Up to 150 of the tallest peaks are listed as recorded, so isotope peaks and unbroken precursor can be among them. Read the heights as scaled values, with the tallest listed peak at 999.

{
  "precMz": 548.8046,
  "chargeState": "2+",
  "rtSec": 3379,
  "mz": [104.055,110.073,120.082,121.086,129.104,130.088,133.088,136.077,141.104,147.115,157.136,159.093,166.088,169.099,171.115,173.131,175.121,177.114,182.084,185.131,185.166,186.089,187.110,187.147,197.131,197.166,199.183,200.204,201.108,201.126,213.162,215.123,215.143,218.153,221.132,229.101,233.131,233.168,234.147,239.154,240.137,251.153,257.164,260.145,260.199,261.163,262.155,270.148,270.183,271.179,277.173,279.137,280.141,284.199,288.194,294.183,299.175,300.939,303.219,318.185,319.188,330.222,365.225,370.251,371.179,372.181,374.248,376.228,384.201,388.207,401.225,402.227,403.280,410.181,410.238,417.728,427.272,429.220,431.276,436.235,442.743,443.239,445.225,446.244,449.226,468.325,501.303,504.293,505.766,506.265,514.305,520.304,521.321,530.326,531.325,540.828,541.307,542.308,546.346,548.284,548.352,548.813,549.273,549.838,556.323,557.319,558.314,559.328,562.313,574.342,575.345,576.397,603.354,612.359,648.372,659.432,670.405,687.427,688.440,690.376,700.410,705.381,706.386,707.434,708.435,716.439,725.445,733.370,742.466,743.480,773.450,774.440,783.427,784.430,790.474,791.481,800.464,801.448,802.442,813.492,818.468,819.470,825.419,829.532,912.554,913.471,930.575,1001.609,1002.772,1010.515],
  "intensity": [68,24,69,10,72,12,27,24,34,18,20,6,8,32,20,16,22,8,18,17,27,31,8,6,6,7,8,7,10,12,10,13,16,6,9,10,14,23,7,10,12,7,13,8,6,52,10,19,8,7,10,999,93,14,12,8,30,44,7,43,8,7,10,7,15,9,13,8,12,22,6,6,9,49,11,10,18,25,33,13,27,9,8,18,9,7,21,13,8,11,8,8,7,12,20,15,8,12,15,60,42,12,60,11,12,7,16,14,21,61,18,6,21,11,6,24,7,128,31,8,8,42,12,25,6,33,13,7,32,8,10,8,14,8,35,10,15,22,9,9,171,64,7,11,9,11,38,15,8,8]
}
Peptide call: KQGLFIMPY
P(correct): 0.99
Modifications: none; Formula: C53H81N11O12S; Explained intensity: 57%; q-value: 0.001; Termini: one end was not made by the enzyme
Labelled peaks: y2 279.137, b7 818.468, b6 687.427, y2 M+1 280.141, imm F 120.082, imm M 104.055, b7 M+1 819.470, b5 574.342, int. LF 261.163, y3 410.181, int. GLF 318.185, a7 790.474, int. QG 186.089, int. QGL 299.175, imm Y 136.077, a6 659.432, int. LF-CO 233.168, b7-NH3 801.448, int. GL 171.115, b5 M+1 575.345, int. QGLF 446.244, y1 182.084, b4 427.272, a5 546.346, b7-H2O 800.464, y6 783.427, b2 257.164, int. LFI 374.248, b2-NH3 240.137, int. MP 229.101, a7 M+1 791.481, imm F M+1 121.086, b2-H2O 239.154, int. MP-CO 201.108, int. GLF M+1 319.188, y6 M+1 784.430, b5-NH3 557.319, b6-NH3 670.405, b7-NH3++ 401.225

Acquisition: Recorded for this sample: material: bacterial cells; medium: meat simulation medium; time: exponential growth phase. Enzyme: trypsin. Fragmentation: HCD; instrument: Q Exactive HF-X.